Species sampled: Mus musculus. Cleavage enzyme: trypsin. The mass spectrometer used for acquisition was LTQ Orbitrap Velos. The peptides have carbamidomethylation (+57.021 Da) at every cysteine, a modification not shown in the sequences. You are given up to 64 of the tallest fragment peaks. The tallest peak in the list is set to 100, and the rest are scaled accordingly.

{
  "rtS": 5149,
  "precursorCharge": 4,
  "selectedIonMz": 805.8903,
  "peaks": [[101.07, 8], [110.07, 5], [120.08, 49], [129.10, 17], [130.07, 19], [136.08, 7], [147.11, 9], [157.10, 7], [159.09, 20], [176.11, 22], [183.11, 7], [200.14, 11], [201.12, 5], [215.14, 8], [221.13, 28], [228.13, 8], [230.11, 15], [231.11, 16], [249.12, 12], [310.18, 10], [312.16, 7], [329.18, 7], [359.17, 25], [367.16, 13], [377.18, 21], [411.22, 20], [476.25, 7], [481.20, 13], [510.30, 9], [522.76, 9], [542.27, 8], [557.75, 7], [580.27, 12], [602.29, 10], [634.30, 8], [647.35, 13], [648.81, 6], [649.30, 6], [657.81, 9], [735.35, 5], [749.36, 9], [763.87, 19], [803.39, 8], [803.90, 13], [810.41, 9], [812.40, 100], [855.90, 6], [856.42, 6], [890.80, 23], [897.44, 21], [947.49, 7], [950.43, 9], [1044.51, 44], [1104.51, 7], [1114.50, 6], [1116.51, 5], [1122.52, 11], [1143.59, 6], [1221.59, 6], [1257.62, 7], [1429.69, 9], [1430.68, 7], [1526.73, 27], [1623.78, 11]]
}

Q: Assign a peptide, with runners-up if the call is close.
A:
- FTQVTANSFKAEWSPPGDNVFSYHVTYK (confident, 99%)

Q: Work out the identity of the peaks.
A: 147.11 -> y1; 310.18 -> y2; 411.22 -> y3; 510.30 -> y4; 647.35 -> y5; 810.41 -> y6; 897.44 -> y7; 1044.51 -> y8; 522.76 -> y8(2+); 1143.59 -> y9; 1257.62 -> y10; 1526.73 -> y13; 763.87 -> y13(2+); 1623.78 -> y14; 812.40 -> y14(2+); 249.12 -> b2; 377.18 -> b3; 476.25 -> b4; 129.10 -> y1-18; 803.39 -> y14-18(2+); 231.11 -> b2-18; 359.17 -> b3-18; 221.13 -> a2; 183.11 -> internal VT-18; 200.14 -> internal KA; 201.12 -> internal VT; 228.13 -> internal QV; 230.11 -> internal TQ; 329.18 -> internal TQV; 367.16 -> internal PPGD; 481.20 -> internal PPGDN; 580.27 -> internal PPGDNV; 101.07 -> immonium Q; 110.07 -> immonium H; 120.08 -> immonium F; 136.08 -> immonium Y; 159.09 -> immonium W; 803.90 -> y14-18(2+) isotope

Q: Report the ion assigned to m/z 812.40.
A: At m/z 812.40: y14(2+), corresponding to the last 14 residues (PPGDNVFSYHVTYK), charge 2+.

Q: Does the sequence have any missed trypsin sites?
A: The count is 1, after K10.

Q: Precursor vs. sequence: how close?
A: By calculation the m/z is 805.8898, which means an error of +0.6 ppm.

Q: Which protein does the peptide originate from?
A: Collagen alpha-1(XII) chain (Col12a1, Q60847), residues 640 to 667.